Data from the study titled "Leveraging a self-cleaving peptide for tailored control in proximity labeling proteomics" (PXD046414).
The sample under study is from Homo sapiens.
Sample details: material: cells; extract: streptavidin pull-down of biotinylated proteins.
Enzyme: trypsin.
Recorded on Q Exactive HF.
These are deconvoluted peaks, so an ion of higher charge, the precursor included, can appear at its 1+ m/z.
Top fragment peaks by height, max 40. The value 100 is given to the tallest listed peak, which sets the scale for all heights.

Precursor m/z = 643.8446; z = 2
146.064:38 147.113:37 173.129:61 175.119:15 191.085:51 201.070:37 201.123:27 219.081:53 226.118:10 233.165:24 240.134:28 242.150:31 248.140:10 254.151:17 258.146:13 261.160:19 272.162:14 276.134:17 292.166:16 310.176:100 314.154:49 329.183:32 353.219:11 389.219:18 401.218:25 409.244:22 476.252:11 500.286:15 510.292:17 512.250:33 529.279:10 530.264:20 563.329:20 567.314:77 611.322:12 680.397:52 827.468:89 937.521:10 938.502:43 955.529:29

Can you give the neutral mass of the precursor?
The neutral mass is 1285.675 Da, from (m/z − 1.00728) × 2.

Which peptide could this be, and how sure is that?
MSIQFLGTVYK
ID confidence: very high, 99%

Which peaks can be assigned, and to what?
147.113: y(1); 173.129: internal SI-CO; 191.085: a(2); 201.070: b(2)-H2O; 201.123: internal SI; 219.081: b(2); 233.165: internal FL-CO; 240.134: internal GTV-H2O; 242.150: internal IQ; 248.140: internal QF-CO; 254.151: internal LGT-H2O; 258.146: internal GTV; 261.160: internal FL; 272.162: internal LGT; 276.134: internal QF; 292.166: y(2)-H2O; 310.176: y(2); 314.154: b(3)-H2O; 329.183: internal SIQ; 389.219: internal IQF; 409.244: y(3); 476.252: internal SIQF; 510.292: y(4); 567.314: y(5); 680.397: y(6); 827.468: y(7); 937.521: y(8)-H2O; 938.502: y(8)-NH3; 955.529: y(8)

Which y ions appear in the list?
y1, y2, y3, y4, y5, y6, y7 and y8.

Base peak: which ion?
m/z 310.176 is assigned as y(2), that is, the last 2 residues (YK), charge 1+.

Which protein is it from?
Propionyl-CoA carboxylase alpha chain, mitochondrial (PCCA, P05165), residues 625 to 635.

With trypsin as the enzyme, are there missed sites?
Missed sites: 0.